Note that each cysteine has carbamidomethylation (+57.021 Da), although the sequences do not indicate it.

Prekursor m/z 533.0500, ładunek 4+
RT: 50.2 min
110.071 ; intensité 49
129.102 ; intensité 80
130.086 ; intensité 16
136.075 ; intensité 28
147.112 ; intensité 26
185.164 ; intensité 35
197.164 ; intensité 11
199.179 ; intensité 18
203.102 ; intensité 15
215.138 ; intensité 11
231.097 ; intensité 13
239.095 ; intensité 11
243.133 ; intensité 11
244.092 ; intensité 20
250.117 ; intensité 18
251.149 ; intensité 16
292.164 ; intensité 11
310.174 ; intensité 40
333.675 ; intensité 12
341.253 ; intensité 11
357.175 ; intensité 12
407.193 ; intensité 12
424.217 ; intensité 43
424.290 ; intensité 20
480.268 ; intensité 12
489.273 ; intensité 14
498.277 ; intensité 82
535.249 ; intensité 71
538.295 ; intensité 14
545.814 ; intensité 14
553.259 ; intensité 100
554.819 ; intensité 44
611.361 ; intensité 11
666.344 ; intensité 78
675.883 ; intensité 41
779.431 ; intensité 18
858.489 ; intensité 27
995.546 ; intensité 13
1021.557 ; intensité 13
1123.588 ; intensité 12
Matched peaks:
110.071 → H immonium
129.102 → y1-H2O
130.086 → y1-NH3
136.075 → Y immonium
147.112 → y1
203.102 → TE-CO internal
215.138 → IT internal
231.097 → TE internal
243.133 → IQ(deam) internal
244.092 → EN internal
251.149 → HL internal
292.164 → y2-H2O
310.174 → y2
333.675 → y5++
341.253 → b3
357.175 → LEN internal
407.193 → y3-NH3
424.217 → y3
424.290 → b4-H2O
489.273 → b9-H2O++
498.277 → b9++
535.249 → y4-H2O
545.814 → b10-H2O++
553.259 → y4
554.819 → b10++
611.361 → b11++
666.344 → y5
675.883 → b12++
779.431 → y6
858.489 → b8
995.546 → b9
1021.557 → y8
Rank 1: KVITESTVHLIQ(deam)LLENYK, 0.99
PTMs: deamidation on Q12
Formula: C97H161N23O30
Precursor mass error: -3.3 ppm
Precursor neutral mass: 2128.171 Da

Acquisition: This one is from Homo sapiens. Peptides were produced with trypsin as the protease. These are HCD spectra.